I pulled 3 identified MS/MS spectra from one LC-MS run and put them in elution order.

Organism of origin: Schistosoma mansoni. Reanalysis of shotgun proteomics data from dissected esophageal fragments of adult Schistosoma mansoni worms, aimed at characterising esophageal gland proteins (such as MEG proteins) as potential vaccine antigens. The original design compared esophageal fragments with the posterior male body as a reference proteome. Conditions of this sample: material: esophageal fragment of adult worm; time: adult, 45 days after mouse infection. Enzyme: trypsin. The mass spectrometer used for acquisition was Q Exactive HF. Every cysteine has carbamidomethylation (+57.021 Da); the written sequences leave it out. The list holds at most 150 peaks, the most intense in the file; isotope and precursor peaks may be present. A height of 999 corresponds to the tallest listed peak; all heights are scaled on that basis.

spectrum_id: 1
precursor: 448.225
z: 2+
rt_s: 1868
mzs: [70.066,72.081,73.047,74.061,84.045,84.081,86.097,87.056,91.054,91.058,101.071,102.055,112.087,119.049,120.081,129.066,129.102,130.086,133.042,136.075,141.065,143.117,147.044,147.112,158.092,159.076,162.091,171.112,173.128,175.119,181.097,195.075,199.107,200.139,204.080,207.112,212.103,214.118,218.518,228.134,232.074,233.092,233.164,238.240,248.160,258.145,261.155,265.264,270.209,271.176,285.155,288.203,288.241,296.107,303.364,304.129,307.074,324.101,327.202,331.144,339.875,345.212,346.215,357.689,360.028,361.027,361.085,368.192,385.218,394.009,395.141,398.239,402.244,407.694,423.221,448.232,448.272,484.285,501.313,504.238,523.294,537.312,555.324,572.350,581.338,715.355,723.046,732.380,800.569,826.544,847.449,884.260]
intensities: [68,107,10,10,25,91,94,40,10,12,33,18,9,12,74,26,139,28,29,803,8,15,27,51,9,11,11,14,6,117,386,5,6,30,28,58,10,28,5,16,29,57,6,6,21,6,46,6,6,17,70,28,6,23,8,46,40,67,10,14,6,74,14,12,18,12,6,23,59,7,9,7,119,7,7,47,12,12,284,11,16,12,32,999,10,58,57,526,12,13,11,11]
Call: YCAVNIR
Estimated confidence: 0.99
Ions assigned:
72.081,imm V
86.097,imm L/I
87.056,imm N
112.087,imm R-NH3
133.042,imm C(cam)
136.075,imm Y
143.117,internal AV-CO
158.092,y1-NH3
171.112,internal AV
175.119,y1
200.139,internal NI-CO
204.080,internal CA-CO
214.118,internal VN
228.134,internal NI
232.074,internal CA
271.176,y2-NH3
285.155,internal AVN
288.203,y2
296.107,a2
324.101,b2
327.202,internal VNI
331.144,internal CAV
385.218,y3-NH3
395.141,b3
398.239,internal AVNI
402.244,y3
484.285,y4-NH3
501.313,y4
555.324,y5-NH3
572.350,y5
715.355,y6-NH3
732.380,y6

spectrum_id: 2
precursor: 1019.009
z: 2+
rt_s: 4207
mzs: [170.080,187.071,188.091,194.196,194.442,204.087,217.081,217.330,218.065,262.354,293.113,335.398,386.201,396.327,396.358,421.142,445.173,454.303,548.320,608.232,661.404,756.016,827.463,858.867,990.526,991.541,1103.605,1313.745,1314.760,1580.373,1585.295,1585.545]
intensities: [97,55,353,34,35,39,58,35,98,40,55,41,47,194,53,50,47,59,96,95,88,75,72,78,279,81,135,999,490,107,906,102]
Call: SEYETNPLLAEEIPLYR
Estimated confidence: 0.90
Ions assigned:
217.081,b2
548.320,y4
661.404,y5
990.526,y8
1103.605,y9
1313.745,y11

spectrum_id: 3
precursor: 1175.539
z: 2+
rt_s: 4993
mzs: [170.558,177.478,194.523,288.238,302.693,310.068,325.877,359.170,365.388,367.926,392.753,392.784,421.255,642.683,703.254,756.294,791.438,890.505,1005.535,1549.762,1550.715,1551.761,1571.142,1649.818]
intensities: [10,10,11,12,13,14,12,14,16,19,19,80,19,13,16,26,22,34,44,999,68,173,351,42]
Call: DDNGNWVPFNADDVQLEFVR
Estimated confidence: 0.90
Ions assigned:
359.170,internal PFN
421.255,y3
791.438,y6
890.505,y7
1005.535,y8
1549.762,y13